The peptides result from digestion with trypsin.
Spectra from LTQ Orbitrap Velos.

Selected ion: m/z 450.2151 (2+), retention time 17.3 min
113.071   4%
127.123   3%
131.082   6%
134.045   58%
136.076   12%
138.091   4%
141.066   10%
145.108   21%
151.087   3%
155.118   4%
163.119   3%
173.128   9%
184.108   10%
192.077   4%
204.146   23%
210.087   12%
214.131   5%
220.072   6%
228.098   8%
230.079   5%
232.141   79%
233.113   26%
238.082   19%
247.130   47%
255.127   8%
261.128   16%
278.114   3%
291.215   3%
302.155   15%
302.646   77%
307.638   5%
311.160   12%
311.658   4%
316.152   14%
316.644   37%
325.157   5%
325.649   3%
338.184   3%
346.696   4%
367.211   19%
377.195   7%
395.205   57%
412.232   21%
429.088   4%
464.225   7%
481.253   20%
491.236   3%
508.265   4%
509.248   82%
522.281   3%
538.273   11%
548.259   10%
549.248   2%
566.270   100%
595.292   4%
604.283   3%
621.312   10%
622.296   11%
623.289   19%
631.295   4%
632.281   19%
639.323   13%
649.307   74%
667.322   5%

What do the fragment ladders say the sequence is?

The precursor sits at m/z 450.2151 with charge 2+, so the neutral mass is 898.416 Da.

b series, N-terminal end first, starting from the mass of a proton (1.007):
b1 232.141: +231.134 = S with the terminal +144.10
b2 395.205: +163.064 = Y
b3 509.248: +114.043 = N
b4 566.270: +57.022 = G
b5 667.322: +101.052 = T
Last b ion to MH+ minus water: 214.09 = maybe D + V; order not shown

Partial sequence: [iTRAQ4plex]-SYNGT{214.09}.

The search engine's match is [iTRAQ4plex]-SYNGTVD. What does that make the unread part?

214.09: VD, 214.095 by calculation
Whole peptide: calculated 898.415 Da, measured 898.416.

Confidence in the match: 99%
Fragment assignments: y1+ at 134.045, imm(Y) at 136.076, whole tag at 145.108, a1+ at 204.146, b1+ at 232.141, y2+ at 233.113, internal YN at 278.114, y3-H2O+ at 316.152, a2+ at 367.211, b2-H2O+ at 377.195, b2+ at 395.205, a3+ at 481.253, b3-H2O+ at 491.236, b3+ at 509.248, a4+ at 538.273, b4-H2O+ at 548.259, b4-NH3+ at 549.248, b4+ at 566.270, a5+ at 639.323, b5-H2O+ at 649.307, b5+ at 667.322